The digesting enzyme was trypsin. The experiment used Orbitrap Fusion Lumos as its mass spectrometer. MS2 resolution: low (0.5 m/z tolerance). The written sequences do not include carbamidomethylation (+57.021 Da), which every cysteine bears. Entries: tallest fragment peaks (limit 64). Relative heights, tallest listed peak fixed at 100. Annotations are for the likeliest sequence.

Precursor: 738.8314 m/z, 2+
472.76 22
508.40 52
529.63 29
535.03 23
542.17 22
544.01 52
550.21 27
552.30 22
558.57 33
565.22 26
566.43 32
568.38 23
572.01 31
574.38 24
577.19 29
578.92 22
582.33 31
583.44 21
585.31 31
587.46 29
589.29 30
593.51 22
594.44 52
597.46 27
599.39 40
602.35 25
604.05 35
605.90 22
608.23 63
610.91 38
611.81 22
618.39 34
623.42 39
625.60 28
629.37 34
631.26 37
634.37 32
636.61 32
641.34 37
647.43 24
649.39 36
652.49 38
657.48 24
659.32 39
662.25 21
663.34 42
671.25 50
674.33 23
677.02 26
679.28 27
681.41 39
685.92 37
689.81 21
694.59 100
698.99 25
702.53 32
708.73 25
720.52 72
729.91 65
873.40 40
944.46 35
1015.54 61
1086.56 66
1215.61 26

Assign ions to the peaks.
b5: 542.17
b6 +E: 671.25
b8 +SD: 873.40
b9 +A: 944.46
b9++: 472.76
b10 +A: 1015.54
b11 +A: 1086.56
b12 +E: 1215.61
precursor-H2O++: 729.91

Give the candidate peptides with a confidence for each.
#1 ARAKDESDAAAEGDA (0.99)

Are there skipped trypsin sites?
The count is 2, after R2 and K4.